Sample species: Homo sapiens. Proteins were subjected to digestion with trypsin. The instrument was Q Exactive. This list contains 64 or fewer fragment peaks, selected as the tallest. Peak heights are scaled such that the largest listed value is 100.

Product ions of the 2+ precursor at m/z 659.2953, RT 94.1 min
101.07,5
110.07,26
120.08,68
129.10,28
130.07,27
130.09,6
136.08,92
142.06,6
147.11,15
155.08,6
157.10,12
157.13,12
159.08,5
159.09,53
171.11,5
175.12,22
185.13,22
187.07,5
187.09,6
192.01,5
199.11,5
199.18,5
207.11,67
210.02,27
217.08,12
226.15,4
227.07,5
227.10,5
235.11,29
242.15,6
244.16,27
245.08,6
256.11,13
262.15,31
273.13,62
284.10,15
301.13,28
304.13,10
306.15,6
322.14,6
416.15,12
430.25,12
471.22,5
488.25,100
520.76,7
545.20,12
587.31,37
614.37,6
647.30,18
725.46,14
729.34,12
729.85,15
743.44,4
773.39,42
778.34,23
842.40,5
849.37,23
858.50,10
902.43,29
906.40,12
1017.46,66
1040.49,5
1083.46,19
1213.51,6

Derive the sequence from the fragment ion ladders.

The neutral mass of the precursor (m/z 659.2953, 2+) is 1316.576 Da.

y ladder as read from the C-terminus, with water plus a proton (19.018) as the base:
y1 175.12: +156.10 = R
y2 262.15: +87.03 = S
y4 488.25: +226.10 = a gap consistent with E + P
y5 587.31: +99.06 = V
y6 773.39: +186.08 = W
y7 902.43: +129.04 = E
y8 1017.46: +115.03 = D
MH+ minus the last y ion: 300.12 = a gap consistent with H + Y, or N + W

Reading the b ions from the N-terminus, with a proton (1.007) as the start:
b2 301.13: +300.12 = a gap consistent with H + Y, or N + W
b3 416.15: +115.02 = D
b4 545.20: +129.05 = E

So far the sequence reads (300.12 Da)DEWV(226.10 Da)SR, with masses in place of the unread parts.

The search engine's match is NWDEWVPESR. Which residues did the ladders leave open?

300.12: NW, 300.122 by calculation
226.10: PE, 226.095 by calculation
The whole peptide comes to 1316.579 Da, against 1316.576 measured.

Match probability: 99%
Fragment matches: y4+ = 488.25; y8+ = 1017.46; a2+ = 273.13; immonium W = 159.09; y6+ = 773.39; y5+ = 587.31; y2+ = 262.15; y7+ = 902.43; b2+ = 301.13; y1+ = 175.12; b2-NH3+ = 284.10; b4+ = 545.20; b3+ = 416.15; y4-NH3+ = 471.22